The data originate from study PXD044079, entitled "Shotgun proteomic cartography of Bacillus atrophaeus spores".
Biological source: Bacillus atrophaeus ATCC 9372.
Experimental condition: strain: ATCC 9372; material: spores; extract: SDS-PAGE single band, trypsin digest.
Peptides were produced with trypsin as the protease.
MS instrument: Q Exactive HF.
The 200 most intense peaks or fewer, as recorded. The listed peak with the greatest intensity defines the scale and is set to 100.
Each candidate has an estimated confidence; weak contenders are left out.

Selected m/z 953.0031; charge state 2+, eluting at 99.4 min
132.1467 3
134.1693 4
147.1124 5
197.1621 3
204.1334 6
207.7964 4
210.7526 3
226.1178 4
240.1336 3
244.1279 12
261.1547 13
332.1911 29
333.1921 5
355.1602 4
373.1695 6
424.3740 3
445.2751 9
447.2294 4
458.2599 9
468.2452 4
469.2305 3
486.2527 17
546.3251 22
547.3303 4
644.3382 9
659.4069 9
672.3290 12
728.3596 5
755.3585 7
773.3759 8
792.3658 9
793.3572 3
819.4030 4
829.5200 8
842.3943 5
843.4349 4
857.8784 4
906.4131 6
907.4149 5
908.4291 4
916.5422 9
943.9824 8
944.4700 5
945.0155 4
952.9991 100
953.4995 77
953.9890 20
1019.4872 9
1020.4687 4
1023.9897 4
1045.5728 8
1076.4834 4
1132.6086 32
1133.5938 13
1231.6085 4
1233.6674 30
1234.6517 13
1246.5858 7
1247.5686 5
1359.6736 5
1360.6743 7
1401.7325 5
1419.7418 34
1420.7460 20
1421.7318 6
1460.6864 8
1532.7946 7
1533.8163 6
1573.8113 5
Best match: KDEIWTSESGLITIAGGK
Confidence in the match: 0.99
PTMs: none
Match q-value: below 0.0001
Measured neutral mass: 1903.992 Da
Order not shown by the fragments: K1-D2, G10-L11
Peak annotations: y(1) at 147.1124 | y(2) at 204.1334 | b(2)-H2O at 226.1178 | b(2) at 244.1279 | y(3) at 261.1547 | y(4) at 332.1911 | y(4) isotope at 333.1921 | b(3)-H2O at 355.1602 | b(3) at 373.1695 | y(5) at 445.2751 | a(4) at 458.2599 | b(4)-H2O at 468.2452 | b(4)-NH3 at 469.2305 | b(4) at 486.2527 | y(6) at 546.3251 | y(6) isotope at 547.3303 | a(5) at 644.3382 | y(7) at 659.4069 | b(5) at 672.3290 | b(6) at 773.3759 | y(9) at 829.5200 | b(7)-H2O at 842.3943 | y(10) at 916.5422 | p-H2O^2 at 943.9824 | p^2 at 952.9991 | p^2 isotope at 953.4995 | y(11) at 1045.5728 | b(9) at 1076.4834 | y(12) at 1132.6086 | y(13) at 1233.6674 | b(11) at 1246.5858 | b(12) at 1359.6736 | b(12) isotope at 1360.6743 | y(14)-H2O at 1401.7325 | y(14) at 1419.7418 | y(14) isotope at 1420.7460 | b(14) at 1573.8113